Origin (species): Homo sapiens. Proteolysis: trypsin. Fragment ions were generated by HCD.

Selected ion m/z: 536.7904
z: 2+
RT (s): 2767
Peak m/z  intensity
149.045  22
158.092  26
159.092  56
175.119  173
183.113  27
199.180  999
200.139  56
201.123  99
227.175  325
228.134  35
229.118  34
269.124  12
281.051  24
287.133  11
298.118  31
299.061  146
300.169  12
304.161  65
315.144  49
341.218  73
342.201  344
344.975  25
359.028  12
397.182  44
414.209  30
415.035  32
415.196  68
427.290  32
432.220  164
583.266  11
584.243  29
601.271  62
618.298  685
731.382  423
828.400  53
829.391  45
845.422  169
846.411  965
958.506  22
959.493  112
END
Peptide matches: {"LLN[Deamidated]IWQER": "confident"}
Formula: C49H77N13O14
Mass error: -4.7 ppm
Intensity explained: 85%
Order taken from the database: none
Identified fragments: 175.12: y(1) | 304.16: y(2) | 432.22: y(3) | 618.30: y(4) | 731.38: y(5) | 846.41: y(6) | 959.49: y(7) | 227.18: b(2) | 342.20: b(3) | 158.09: y(1)-NH3 | 287.13: y(2)-NH3 | 414.21: y(3)-H2O | 415.20: y(3)-NH3 | 601.27: y(4)-NH3 | 828.40: y(6)-H2O | 199.18: a(2) | 201.12: internal LN[Deamidated]-CO | 229.12: internal LN[Deamidated] | 300.17: internal IW | 315.14: internal WQ | 159.09: imm W